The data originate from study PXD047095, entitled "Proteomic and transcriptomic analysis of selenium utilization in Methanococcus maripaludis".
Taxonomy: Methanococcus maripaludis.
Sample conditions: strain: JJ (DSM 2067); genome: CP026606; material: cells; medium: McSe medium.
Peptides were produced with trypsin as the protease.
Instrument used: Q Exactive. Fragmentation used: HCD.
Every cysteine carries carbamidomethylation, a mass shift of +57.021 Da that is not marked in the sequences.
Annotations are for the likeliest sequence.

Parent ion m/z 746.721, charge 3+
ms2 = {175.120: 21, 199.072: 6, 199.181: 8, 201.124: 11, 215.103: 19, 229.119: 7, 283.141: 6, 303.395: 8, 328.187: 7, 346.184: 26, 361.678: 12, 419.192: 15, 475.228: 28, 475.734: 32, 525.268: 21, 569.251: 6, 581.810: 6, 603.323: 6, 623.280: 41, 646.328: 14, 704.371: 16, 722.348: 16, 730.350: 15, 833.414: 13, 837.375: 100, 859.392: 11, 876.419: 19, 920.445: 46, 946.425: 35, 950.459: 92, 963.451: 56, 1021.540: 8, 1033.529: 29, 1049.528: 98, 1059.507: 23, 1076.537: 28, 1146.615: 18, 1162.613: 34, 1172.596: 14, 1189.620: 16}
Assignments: 175.120 is y1, 201.124 is int LS, 215.103 is int VD, 229.119 is int DL, 328.187 is int IVD, 346.184 is y3, 361.678 is b7^2, 419.192 is b8^2, 475.228 is y4, 475.734 is b9^2, 525.268 is b10^2, 581.810 is b11^2, 623.280 is b6, 646.328 is y5, 722.348 is b7, 730.350 is y6-17, 837.375 is b8, 859.392 is y7-17, 876.419 is y7, 946.425 is y8-17, 950.459 is b9, 963.451 is y8, 1021.540 is a10, 1049.528 is b10, 1059.507 is y9-17, 1076.537 is y9, 1162.613 is b11, 1172.596 is y10-17, 1189.620 is y10
Assignment: HGEEGIVDLVILSETK[Carbamyl]EGNR [probable, 90%]
Molecular formula: C94H156N28O35
Calculated monoisotopic mass: 2237.1288 Da
Explained intensity: 83%
Bonds covered: 12 of 19
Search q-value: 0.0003
Neutral mass: 2237.141 Da
Residues whose order the peaks leave open: H1-I6, E14-T15, G18-N19